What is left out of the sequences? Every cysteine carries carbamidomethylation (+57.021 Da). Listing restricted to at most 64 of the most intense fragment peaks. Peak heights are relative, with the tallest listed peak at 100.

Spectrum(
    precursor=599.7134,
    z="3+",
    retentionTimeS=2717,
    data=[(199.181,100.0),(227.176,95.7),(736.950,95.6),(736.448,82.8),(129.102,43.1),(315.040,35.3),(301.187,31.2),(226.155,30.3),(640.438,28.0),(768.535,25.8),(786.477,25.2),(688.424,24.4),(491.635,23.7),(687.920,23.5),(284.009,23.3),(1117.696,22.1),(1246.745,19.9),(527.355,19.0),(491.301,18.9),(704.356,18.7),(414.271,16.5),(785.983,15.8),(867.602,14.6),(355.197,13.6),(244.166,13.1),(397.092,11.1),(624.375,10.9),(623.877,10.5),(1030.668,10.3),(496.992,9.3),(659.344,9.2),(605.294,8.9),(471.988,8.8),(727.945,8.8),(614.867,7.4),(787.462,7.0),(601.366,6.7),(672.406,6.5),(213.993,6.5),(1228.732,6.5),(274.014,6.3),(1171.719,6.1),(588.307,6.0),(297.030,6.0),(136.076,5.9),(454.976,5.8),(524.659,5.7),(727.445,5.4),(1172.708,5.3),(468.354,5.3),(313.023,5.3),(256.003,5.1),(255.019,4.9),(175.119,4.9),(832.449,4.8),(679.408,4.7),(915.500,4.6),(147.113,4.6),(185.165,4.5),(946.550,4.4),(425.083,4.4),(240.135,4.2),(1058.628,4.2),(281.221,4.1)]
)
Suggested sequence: LLVPKESYVKLLIGPK
Conf.: very high
PTMs: none; Theoretical neutral mass: 1796.1175 Da; Precursor mass error: +0.5 ppm; Intensity explained: 78%; Source protein: GTPase Era, mitochondrial (ERAL1, O75616); Neutral mass: 1796.118 Da; Residues whose order the peaks leave open: none
Peak identities:
147.113: y1
244.166: y2
301.187: y3
414.271: y4
527.355: y5
640.438: y6
768.535: y7
867.602: y8
1030.668: y9
1117.696: y10
1246.745: y11
623.877: y11++
687.920: y12++
736.448: y13++
491.301: y13+++
785.983: y14++
227.176: b2
129.102: y1-H2O
226.155: y2-H2O
1228.732: y11-H2O
614.867: y11-H2O++
679.408: y12-NH3++
727.445: y13-H2O++
199.181: a2
355.197: internal PKE
468.354: internal KLLI
605.294: internal PKESY
704.356: internal PKESYV
136.076: imm Y
491.635: y13+++ M+1
624.375: y11++ M+1
688.424: y12++ M+1
727.945: y13-H2O++ M+1
736.950: y13++ M+1

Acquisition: The sample derives from Homo sapiens. Digest: trypsin. Fragmentation used: HCD.